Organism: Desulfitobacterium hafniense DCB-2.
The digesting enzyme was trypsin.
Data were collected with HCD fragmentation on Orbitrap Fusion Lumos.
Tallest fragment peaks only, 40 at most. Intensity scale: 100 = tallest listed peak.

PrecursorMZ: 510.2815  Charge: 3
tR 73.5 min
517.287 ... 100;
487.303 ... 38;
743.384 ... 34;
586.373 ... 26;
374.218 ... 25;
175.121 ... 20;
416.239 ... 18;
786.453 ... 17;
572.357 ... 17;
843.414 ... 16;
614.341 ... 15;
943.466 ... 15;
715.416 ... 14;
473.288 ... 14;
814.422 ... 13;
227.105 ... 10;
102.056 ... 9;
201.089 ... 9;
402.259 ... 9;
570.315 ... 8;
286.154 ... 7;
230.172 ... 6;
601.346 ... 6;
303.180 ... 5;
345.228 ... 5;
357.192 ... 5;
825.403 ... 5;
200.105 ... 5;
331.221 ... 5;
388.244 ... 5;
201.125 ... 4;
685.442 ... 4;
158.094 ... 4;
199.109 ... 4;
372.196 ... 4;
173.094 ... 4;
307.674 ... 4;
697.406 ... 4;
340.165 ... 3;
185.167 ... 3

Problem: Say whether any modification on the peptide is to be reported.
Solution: Yes - a TMT 6/10/11-plex tag on the N-terminus.

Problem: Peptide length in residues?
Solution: Residues: 12.

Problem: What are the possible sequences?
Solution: [+229.1629]-TADPEAEVLAQR (0.99)

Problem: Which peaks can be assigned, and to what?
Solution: Imm-E = 102.056; y1-17 = 158.094; internal EA-28 = 173.094; y1 = 175.121; internal PE-28 = 199.109; internal AQ = 200.105; internal EA = 201.089; internal PE = 227.105; intact tag = 230.172; y2-17 = 286.154; y2 = 303.180; b1 = 331.221; y3-17 = 357.192; y3 = 374.218; b2 = 402.259; y4 = 487.303; b3 = 517.287; y5 = 586.373; b4 = 614.341; y6-18 = 697.406; y6 = 715.416; b5 = 743.384; y7 = 786.453; b6 = 814.422; b7 = 943.466

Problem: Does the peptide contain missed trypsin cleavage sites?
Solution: There are none.

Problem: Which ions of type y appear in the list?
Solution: y1, y2, y3, y4, y5, y6 and y7.

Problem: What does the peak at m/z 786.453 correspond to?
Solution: Ion: y7. m/z: 786.453. Corresponds to the last 7 residues (AEVLAQR), charge 1+.